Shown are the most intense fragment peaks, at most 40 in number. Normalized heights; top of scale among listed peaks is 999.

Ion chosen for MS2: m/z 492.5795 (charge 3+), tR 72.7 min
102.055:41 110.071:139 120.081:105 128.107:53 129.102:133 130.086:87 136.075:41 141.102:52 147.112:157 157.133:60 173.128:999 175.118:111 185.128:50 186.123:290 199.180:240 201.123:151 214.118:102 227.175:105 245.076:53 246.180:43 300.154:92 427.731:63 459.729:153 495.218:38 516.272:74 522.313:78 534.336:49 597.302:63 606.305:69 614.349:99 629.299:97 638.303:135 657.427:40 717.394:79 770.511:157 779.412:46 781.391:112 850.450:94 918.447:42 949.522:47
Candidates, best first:
1) SIEDIHGLM[+15.9949]SMVK [65%]
2) SIEDIHGLMSM[+15.9949]VK [35%]
Observed mass: 1474.717 Da
Marked peaks for the leading candidate: {"a2": 173.128, "y1": 147.112, "y8++": 459.729, "b2": 201.123, "imm(H)": 110.071, "y11++": 638.303, "y1-H2O": 129.102, "y7": 781.391, "y11-H2O++": 629.299, "y1-NH3": 130.086, "y7-CH4SO": 717.394, "y9++": 516.272, "y11-CH4SO++": 606.305, "y8-CH4SO++": 427.731, "int. ED": 245.076, "y2": 246.180, "y8": 918.447, "imm(E)": 102.055, "int. EDIH": 495.218}
Further peaks fit a co-eluting peptide: ILDAIVAQEPLHR (3+, m/z 492.28): y1 175.118, b2 227.175, y4 522.313, y6 779.412, y7 850.450, y8 949.522

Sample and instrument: Taxonomy: Marchantia polymorpha. Experimental condition: run type: fraction series; material: thallus with rhizoids; pooled conditions: Tak-1, Tak-2, Mpfer-1, Mpmri-1; extract: strong cation exchange fractionation; fraction: SCX fraction 8. Digestion: trypsin. Spectra were acquired by HCD fragmentation; the instrument was Q Exactive Plus.